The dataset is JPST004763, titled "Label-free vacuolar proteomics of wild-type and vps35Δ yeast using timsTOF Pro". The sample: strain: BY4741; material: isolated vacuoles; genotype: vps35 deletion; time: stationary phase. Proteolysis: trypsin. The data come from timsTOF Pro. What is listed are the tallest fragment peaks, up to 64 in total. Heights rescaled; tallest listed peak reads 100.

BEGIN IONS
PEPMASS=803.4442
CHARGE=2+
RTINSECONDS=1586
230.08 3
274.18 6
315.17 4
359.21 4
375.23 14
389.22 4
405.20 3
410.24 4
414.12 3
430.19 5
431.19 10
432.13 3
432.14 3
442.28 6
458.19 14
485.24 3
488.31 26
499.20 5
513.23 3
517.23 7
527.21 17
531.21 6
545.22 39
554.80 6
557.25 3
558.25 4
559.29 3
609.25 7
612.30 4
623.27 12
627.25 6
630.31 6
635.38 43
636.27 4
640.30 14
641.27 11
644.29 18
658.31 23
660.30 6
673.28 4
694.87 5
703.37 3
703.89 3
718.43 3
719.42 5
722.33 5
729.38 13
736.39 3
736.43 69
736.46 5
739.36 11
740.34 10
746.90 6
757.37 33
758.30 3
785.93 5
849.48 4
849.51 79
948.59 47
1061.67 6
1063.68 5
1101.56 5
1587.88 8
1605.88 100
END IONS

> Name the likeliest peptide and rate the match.
LSNDDLVLTFLTVR, confident, 99%

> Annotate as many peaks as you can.
y_2	274.18
y_3	375.23
y_4	488.31
y_5	635.38
y_6	736.43
y_7	849.51
y_8	948.59
y_9	1061.67
y_13(2+)	746.90
b_3	315.17
b_4	430.19
b_5	545.22
b_6	658.31
b_7	757.37
y_6-18	718.43
y_6-17	719.42
y_12-17(2+)	694.87
b_5-18	527.21
b_6-18	640.30
b_6-17	641.27
b_7-18	739.36
b_7-17	740.34
b_10-17	1101.56
a_5	517.23
a_6	630.31
a_7	729.38
precursor	1605.88
internal ND	230.08
internal NDDL	458.19

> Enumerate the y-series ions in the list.
y2, y3, y4, y5, y6, y7, y8, y9 and y13.